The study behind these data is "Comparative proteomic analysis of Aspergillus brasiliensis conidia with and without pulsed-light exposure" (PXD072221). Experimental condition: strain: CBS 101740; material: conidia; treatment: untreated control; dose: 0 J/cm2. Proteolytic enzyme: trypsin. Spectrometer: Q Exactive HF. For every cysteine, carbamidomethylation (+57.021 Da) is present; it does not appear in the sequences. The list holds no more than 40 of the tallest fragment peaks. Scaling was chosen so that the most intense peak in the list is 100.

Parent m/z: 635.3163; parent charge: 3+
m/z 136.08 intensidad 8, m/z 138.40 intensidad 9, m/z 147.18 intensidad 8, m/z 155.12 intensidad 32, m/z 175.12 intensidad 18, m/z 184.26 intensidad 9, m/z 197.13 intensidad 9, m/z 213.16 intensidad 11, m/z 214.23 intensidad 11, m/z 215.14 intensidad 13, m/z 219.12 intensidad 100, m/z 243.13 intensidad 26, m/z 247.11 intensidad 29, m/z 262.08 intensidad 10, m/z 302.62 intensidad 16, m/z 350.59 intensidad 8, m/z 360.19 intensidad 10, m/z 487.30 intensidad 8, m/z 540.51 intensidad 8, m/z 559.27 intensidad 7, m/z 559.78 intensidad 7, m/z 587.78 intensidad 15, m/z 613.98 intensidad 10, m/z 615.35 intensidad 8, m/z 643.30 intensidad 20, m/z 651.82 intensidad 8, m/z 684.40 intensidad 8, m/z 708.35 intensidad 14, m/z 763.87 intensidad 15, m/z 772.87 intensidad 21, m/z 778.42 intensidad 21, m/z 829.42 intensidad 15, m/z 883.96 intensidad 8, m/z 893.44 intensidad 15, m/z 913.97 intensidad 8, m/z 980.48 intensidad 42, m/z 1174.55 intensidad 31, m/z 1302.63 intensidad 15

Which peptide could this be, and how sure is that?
{"M[Oxidation]VIEIQGHSDYQQAIR": "very strong"}

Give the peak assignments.
y_1 175.12, y_4 487.30, y_5 615.35, y_6 778.42, y_7 893.44, y_8 980.48, y_9 2+ 559.27, y_10 1174.55, y_10 2+ 587.78, y_11 1302.63, y_11 2+ 651.82, y_12 2+ 708.35, y_13 2+ 772.87, y_14 2+ 829.42, b_2 247.11, b_3 360.19, y_11-NH3 2+ 643.30, y_13-H2O 2+ 763.87, a_2 219.12, precursor-CH4SO 3+ 613.98, internal-VI 213.16, internal-IE-CO 215.14, internal-IE 243.13, immonium Y 136.08

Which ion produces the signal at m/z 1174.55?
What appears at m/z 1174.55 is y_10, namely the last 10 residues (GHSDYQQAIR), charge 1+.